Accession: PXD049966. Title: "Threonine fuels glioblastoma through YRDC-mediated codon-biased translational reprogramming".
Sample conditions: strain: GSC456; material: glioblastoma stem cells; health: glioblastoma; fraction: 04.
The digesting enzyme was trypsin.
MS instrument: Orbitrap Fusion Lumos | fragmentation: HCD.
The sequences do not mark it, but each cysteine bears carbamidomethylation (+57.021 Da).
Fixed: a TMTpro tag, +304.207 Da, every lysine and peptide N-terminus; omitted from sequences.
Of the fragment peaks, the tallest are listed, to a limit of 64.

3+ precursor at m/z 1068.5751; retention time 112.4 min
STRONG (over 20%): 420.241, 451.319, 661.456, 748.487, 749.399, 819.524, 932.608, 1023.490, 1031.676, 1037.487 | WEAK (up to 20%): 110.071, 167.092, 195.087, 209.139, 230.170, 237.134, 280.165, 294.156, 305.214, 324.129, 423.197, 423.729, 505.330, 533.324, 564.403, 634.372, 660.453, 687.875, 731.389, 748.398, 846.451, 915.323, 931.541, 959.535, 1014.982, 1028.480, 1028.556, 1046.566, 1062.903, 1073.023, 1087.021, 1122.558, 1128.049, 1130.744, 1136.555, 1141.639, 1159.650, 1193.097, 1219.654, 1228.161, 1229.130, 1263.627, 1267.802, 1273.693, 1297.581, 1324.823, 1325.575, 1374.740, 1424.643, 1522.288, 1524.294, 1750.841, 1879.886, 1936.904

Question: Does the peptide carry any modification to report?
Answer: No reportable modification.

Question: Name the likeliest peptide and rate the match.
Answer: DITDPLSLNTCTDEGHVVLASPLK (very high)

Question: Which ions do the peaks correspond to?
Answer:
451.32 y1
564.40 y2
661.46 y3
748.49 y4
819.52 y5
932.61 y6
1031.68 y7
1130.74 y8
1267.80 y9
1324.82 y10
1228.16 y20++
420.24 b1
533.32 b2
634.37 b3
749.40 b4
846.45 b5
959.54 b6
1046.57 b7
1159.65 b8
1273.69 b9
1374.74 b10
1750.84 b13
1879.89 b14
1936.90 b15
1037.49 b16++
1087.02 b17++
1136.56 b18++
1193.10 b19++
1219.65 y20-NH3++
731.39 b4-H2O
1028.56 b7-H2O
1141.64 b8-H2O
1028.48 b16-H2O++
1128.05 b18-NH3++
1263.63 b21-NH3++
505.33 a2
931.54 a6
1062.90 precursor-NH3+++
167.09 internal-GH-CO
195.09 internal-GH
209.14 internal-HV-CO
237.13 internal-HV
294.16 internal-GHV
324.13 internal-EGH
423.20 internal-EGHV
110.07 immonium H
305.21 whole tag

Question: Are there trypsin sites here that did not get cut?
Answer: No, none.

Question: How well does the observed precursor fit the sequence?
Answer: The calculated m/z equals 1068.5753; accordingly, the error equals -0.2 ppm.

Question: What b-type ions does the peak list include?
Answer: b1, b2, b3, b4, b5, b6, b7, b8, b9, b10, b13, b14, b15, b16, b17, b18 and b19.

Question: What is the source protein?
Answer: 7SK snRNA methylphosphate capping enzyme (MEPCE, Q7L2J0), residues 234 to 257.